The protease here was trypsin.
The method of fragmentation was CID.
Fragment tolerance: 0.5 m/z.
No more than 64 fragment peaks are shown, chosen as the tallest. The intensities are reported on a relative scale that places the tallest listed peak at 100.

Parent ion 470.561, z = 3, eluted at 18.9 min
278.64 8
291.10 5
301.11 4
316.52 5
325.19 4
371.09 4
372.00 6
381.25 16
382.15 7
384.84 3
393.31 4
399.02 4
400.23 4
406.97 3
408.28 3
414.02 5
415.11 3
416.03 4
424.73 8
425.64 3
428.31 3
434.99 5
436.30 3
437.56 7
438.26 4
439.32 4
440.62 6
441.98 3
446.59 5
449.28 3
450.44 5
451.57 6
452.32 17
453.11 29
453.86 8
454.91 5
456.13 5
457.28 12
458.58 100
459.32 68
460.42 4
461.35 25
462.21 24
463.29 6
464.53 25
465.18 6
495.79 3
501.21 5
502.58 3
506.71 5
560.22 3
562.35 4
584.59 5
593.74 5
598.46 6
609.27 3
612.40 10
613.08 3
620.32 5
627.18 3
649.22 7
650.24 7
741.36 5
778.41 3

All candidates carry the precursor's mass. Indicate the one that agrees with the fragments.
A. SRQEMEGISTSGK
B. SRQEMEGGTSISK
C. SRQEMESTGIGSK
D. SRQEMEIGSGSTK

Answer: C (SRQEMESTGIGSK). The b and y ions that match come to 10 for A, 9 for B, 13 for C and 9 for D.

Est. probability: 99%
Ion assignments: y3 = 291.10; b6++ = 381.25; y5 = 461.35; precursor-H2O+++ = 464.53; b4 = 501.21; y7 = 649.22